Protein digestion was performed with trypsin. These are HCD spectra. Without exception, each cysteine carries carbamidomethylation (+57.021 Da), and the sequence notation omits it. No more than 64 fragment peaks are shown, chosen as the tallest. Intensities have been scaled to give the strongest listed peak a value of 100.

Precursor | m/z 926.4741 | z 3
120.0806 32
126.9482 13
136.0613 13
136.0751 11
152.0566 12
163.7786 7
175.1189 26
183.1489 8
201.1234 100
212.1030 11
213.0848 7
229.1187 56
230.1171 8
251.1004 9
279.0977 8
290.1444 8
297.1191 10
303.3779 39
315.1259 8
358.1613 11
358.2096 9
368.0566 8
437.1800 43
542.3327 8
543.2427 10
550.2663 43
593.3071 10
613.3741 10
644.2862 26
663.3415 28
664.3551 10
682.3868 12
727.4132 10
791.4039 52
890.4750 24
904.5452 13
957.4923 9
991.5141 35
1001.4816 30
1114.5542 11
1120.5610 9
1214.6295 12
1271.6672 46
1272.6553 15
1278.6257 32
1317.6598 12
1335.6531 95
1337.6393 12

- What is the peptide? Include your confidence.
  1. DIEGQTPLFLAASVGGTETVQLLM(+15.99)DR - 0.99

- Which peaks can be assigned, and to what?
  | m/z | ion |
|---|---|
| 120.0806 | immonium F |
| 175.1189 | y1 |
| 201.1234 | a2 |
| 229.1187 | b2 |
| 290.1444 | y2 |
| 358.1613 | b3 |
| 358.2096 | PLF internal |
| 437.1800 | y3 |
| 542.3327 | PLFLA internal |
| 543.2427 | b5 |
| 550.2663 | y4 |
| 644.2862 | b6 |
| 663.3415 | y5 |
| 791.4039 | y6 |
| 890.4750 | y7 |
| 991.5141 | y8 |
| 1001.4816 | b9 |
| 1120.5610 | y9 |
| 1214.6295 | y11-CH4SO |
| 1278.6257 | y11 |
| 1317.6598 | y12-H2O |
| 1335.6531 | y12 |